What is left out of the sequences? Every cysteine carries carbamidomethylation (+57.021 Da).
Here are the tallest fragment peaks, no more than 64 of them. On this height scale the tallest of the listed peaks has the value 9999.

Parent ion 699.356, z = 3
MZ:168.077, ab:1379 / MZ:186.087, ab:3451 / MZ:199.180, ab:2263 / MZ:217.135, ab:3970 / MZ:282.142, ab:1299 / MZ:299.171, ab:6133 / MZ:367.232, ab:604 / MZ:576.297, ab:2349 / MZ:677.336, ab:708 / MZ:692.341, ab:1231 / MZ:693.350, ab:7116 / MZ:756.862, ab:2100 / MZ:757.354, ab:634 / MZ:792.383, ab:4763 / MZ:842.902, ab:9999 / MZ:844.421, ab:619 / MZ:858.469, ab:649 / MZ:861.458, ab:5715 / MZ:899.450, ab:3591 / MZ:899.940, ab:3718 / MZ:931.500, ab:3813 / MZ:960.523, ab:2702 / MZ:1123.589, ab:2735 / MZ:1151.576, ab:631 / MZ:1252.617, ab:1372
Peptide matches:
- QGIITAEMEYVAIRENMK | 99%
Modifications: none; Molecular formula: C90H150N24O29S2; Backbone bonds with an ion: 11 of 17; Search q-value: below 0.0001; Protein match: Phosphomethylpyrimidine synthase (thiC, Q88DA5); Taxon: Pseudomonas putida; Precursor neutral mass: 2095.046 Da; Residues the ladder does not order: Q1-G2, A12-I13, R14-K18
What each peak is: 842.90 is y14(2+), 693.35 is prec-18(3+), 299.17 is b3, 861.46 is y7, 792.38 is y13(2+), 899.45 is y15(2+), 186.09 is b2, 1123.59 is y9, 960.52 is y8, 756.86 is y12(2+), 168.08 is b2-18, 282.14 is b3-17, 692.34 is y11(2+), 677.34 is y5, 844.42 is b8

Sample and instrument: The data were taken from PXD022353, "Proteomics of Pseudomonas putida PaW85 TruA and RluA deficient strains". The sample analysed here came from Pseudomonas putida KT2440. Sample details: strain: PaW85 (KT2440 isogenic); material: whole cells; genotype: wild type; medium: M9 glucose + casamino acids; time: mid-log phase. The proteins underwent trypsin digestion. The measurements were made on LTQ Orbitrap XL.